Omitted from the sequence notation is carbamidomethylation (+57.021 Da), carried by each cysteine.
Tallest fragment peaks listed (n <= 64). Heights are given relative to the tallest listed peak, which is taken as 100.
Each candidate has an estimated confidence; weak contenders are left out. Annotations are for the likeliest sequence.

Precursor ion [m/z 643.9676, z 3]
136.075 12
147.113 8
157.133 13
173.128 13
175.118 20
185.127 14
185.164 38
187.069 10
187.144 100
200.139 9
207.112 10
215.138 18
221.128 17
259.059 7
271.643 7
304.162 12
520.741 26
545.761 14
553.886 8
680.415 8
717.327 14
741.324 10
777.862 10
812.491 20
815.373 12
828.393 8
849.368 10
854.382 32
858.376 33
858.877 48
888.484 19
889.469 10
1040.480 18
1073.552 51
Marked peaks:
  187.144 a2
  858.877 y13^2 13C
  858.376 y13^2
  854.382 y6
  175.118 y1
  215.138 b2
  545.761 y8^2
  717.327 y5
  304.162 y2
  849.368 y13-18^2
  741.324 y11^2
Match: TISFEFDHVHHFEER
Assignment confidence: 99%
Modifications: none | Monoisotopic mass: 1928.8806 Da | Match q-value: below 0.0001 | Source protein: 2-oxoglutarate dehydrogenase E1 component (sucA, A0ABM5LXN8) | Protein positions: 153-167 | Observed mass: 1928.881 Da | Order not fixed by the main ion series: T1-I2, S3-F4, E5-D7, H8-V9, H11-E13

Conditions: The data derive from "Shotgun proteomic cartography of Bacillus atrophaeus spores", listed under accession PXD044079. Organism of origin: Bacillus atrophaeus ATCC 9372. Sample conditions: strain: ATCC 9372; material: spores; extract: SDS-PAGE single band, trypsin digest. Proteins were subjected to digestion with trypsin. The instrument in this experiment was Q Exactive HF.